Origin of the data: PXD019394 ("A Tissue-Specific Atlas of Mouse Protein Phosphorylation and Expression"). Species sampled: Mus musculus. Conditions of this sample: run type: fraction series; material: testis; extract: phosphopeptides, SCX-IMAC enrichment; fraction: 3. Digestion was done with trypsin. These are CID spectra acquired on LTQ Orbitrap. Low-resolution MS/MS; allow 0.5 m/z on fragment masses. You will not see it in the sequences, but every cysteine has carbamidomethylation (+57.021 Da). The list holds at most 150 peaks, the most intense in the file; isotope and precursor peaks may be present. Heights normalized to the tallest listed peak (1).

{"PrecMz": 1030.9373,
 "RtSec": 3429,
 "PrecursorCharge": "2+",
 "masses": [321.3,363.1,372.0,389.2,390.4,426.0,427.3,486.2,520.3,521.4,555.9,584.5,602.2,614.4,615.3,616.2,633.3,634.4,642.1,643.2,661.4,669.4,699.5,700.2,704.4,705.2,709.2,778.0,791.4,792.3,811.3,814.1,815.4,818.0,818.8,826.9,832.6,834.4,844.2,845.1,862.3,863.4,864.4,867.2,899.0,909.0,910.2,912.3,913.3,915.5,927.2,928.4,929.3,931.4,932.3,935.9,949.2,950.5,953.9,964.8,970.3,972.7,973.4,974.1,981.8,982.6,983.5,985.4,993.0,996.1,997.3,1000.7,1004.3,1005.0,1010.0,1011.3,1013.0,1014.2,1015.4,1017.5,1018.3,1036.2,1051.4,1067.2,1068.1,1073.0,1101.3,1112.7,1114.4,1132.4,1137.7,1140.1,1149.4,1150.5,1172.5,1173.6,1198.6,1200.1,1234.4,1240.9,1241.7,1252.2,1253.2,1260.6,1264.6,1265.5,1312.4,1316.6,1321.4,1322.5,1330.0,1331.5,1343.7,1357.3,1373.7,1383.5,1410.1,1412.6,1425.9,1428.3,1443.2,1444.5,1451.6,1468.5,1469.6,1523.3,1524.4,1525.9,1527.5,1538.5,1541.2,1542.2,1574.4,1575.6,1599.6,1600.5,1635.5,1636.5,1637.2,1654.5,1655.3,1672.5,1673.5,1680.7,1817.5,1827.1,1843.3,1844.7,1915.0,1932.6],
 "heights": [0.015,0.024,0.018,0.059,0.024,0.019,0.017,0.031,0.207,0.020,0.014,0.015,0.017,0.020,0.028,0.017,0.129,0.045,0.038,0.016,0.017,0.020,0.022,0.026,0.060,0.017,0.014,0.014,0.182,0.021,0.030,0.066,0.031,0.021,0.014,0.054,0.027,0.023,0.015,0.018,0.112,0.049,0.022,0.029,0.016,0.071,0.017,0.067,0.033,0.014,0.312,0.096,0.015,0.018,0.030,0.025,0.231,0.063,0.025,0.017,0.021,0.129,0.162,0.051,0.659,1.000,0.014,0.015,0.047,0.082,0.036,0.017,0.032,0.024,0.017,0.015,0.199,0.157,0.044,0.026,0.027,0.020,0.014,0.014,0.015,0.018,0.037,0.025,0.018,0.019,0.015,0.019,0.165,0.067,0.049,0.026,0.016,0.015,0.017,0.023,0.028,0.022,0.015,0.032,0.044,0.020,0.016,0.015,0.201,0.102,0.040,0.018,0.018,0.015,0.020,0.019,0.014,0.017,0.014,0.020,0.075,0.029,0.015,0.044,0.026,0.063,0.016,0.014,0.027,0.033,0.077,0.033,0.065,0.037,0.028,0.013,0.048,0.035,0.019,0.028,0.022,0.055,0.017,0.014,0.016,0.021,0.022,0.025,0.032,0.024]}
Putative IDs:
- YFDS[+79.9663]FGDLSSASAIMGNAK - high
Modified residues: phosphorylation on S4
Precursor mass error: +0.1 ppm
Explained intensity: 47%
Observed mass: 2059.860 Da
Stretches of unproven order: Y1-D3, L8-S9, G16-K19
Assignments: 981.8 prec-H3PO4++, 927.2 b8-H3PO4, 949.2 y10, 520.3 y5, 1321.4 y14, 791.4 y8, 1149.4 y12, 633.3 y6, 862.3 y9, 1322.5 y14 13C, 928.4 b8-H3PO4 13C, 912.3 b7, 1150.5 y12 13C, 814.1 b7-H3PO4, 1574.4 b15-H3PO4, 1523.3 b14-H2O, 704.4 y7, 389.2 y4, 1672.5 b15, 863.4 y9 13C, 1172.5 b11-H3PO4, 1635.5 y16, 634.4 y6 13C, 1264.6 y13, 1468.5 y15, 642.1 b5-H3PO4, 1101.3 b10-H3PO4, 1575.6 b15-H3PO4 13C, 1636.5 y16 13C, 913.3 b7 13C, 932.3 y10-NH3, 1654.5 b15-H2O, 1018.3 y11-H2O, 1173.6 b11-H3PO4 13C, 1469.6 y15 13C, 1252.2 b11-H2O, 792.3 y8 13C, 1265.5 y13 13C, 521.4 y5 13C, 705.2 y7 13C, 1673.5 b15 13C, 643.2 b5-H3PO4 13C, 1524.4 b14-H2O 13C, 1253.2 b11-H2O 13C